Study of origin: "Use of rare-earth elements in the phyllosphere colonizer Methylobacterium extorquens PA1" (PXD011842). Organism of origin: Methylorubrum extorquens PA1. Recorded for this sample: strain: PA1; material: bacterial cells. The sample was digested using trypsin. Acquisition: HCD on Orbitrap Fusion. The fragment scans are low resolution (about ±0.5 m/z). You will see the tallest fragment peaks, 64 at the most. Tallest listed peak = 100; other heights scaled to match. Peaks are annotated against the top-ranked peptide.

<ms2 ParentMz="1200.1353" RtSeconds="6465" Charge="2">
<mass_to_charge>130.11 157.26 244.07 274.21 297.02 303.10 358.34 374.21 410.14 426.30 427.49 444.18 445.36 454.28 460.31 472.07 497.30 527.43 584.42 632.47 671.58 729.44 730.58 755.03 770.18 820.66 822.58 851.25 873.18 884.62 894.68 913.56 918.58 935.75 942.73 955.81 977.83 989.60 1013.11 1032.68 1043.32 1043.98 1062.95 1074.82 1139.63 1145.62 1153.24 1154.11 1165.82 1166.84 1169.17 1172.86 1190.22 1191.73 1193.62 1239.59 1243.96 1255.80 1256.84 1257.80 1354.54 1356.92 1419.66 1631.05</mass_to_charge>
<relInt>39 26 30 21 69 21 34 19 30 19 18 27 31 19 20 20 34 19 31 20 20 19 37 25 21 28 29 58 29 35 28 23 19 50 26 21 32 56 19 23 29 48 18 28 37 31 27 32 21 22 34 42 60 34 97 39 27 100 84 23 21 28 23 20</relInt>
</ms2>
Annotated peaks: {"244.07": "b3+", "374.21": "y4+", "445.36": "y5+", "454.28": "b5-NH3+", "584.42": "b6+", "730.58": "y7+", "873.18": "y17++", "884.62": "b10+", "942.73": "y9+", "1255.80": "y12+", "1256.84": "y12+ M+1"}
Top hit: ADGVQLADGGFIPSELVVWAAGVK
Conf.: high
Calculated monoisotopic mass: 2398.2533 Da
Matched intensity: 21%
Bond coverage: 9 of 23
Precursor neutral mass: 2398.256 Da
Order not shown by the fragments: A1-G3, V4-L6, D8-G10, F11-I12, P13-E15, L16-V17, V18-W19, A21-K24